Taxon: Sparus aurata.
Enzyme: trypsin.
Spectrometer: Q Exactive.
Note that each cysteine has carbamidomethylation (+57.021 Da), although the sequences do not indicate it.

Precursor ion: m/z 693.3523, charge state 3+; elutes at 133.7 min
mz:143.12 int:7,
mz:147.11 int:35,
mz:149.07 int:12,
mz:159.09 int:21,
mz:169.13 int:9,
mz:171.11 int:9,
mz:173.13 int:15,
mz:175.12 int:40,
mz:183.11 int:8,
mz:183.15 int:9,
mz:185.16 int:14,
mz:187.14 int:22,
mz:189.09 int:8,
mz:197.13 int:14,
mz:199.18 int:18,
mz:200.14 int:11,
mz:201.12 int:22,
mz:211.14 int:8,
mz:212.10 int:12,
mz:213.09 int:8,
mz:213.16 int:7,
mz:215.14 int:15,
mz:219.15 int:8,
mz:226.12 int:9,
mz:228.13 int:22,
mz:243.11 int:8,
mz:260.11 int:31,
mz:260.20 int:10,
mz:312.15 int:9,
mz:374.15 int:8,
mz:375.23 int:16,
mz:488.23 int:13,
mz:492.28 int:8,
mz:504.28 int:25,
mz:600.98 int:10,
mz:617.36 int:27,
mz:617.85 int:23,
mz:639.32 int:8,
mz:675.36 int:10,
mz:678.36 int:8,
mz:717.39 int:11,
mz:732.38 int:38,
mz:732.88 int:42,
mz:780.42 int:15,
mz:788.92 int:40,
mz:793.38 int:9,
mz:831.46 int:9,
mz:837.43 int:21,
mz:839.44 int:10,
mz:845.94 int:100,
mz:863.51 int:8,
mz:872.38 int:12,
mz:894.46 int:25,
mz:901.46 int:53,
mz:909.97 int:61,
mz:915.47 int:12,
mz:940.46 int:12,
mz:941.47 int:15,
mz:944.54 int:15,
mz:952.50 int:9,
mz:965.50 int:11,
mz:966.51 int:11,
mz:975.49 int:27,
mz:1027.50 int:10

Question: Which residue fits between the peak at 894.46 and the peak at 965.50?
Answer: The distance between the peaks is 71.04, which fits the residue mass of alanine (A), 71.04.

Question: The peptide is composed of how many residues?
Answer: Its length is 18 residues.

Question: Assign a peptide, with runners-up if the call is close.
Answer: GAMQNLNDRLANYLETVR
Certainty: confident, 99%

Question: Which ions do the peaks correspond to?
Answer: 845.94 (y(14)++) | 909.97 (y(15)++) | 901.46 (y(15)-NH3++) | 732.88 (y(12)++ M+1) | 788.92 (y(13)++) | 175.12 (y(1)) | 732.38 (y(12)++) | 260.11 (b(3)) | 617.36 (y(5)) | 975.49 (y(16)++) | 504.28 (y(4)) | 894.46 (y(7)) | 617.85 (y(10)++) | 201.12 (TV internal) | 228.13 (NL internal) | 837.43 (y(14)-NH3++) | 375.23 (y(3)) | 780.42 (y(6)) | 173.13 (TV-CO internal) | 966.51 (y(8) M+1) | 965.50 (y(8)) | 200.14 (NL-CO internal) | 675.36 (y(11)++) | 374.15 (MQN internal) | 183.11 (TV-H2O internal) | 243.11 (QN internal)